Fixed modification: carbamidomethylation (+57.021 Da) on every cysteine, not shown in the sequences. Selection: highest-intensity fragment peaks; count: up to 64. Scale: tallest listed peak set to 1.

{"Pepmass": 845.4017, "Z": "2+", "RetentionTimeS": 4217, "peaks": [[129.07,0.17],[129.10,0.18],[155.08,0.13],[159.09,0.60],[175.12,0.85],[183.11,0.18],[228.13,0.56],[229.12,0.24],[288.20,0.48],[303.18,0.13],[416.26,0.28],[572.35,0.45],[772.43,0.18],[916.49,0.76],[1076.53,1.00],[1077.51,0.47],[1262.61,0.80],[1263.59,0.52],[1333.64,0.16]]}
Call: GAVEAWCGSAEGVLQR, probability 99%
PTMs: only the fixed ones
Calculated monoisotopic mass: 1688.7941 Da
Mass error: -3.1 ppm
Matched intensity: 76%
Backbone bonds with an ion: 11 of 15
Observed mass: 1688.789 Da
Order not shown by the fragments: G1-A2, G8-S9, A10-E11, G12-V13
Matched peaks:
| m/z | ion |
|---|---|
| 129.07 | b2 |
| 159.09 | imm. W |
| 175.12 | y1 |
| 228.13 | b3 |
| 229.12 | internal-VE |
| 303.18 | y2 |
| 416.26 | y3 |
| 572.35 | y5 |
| 772.43 | y7 |
| 916.49 | y9 |
| 1076.53 | y10 |
| 1262.61 | y11 |
| 1333.64 | y12 |

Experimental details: The biological material was derived from Microbacterium sp. LEw-1055. Sample conditions: strain: Viu22. Enzyme used for proteolysis: trypsin. Instrument = Q Exactive HF.